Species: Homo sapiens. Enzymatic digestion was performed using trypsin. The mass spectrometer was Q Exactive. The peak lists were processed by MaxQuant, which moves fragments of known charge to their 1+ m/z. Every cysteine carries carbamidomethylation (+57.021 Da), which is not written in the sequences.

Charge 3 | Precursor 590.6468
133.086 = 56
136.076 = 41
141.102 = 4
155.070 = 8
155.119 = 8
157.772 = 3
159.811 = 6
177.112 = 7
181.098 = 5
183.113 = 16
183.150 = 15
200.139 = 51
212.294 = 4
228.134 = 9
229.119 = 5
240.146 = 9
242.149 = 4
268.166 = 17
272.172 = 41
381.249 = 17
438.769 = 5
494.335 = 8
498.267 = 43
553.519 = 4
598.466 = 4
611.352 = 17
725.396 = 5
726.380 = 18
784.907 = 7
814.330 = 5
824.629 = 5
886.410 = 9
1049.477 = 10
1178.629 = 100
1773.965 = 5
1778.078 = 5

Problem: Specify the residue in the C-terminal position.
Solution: Arginine, symbol R.

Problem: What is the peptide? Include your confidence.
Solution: NIPIGLLYCDLPEPR
Confidence: confident, 99%

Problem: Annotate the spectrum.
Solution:
272.172	y2
498.267	y4
611.352	y5
726.380	y6
886.410	y7
1049.477	y8
228.134	b2
200.139	a2
229.119	internal DL
268.166	internal PIG
381.249	internal IPIG
494.335	internal PIGLL
136.076	immonium Y

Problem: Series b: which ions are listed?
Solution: b2.

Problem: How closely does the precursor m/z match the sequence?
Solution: The mass error is +0.2 ppm, as the calculated m/z is 590.6467.

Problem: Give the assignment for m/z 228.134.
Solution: m/z 228.134: b2, the first 2 residues (NI), charge 1+.

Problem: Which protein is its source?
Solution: Serotransferrin (TF, P02787), residues 148 to 162.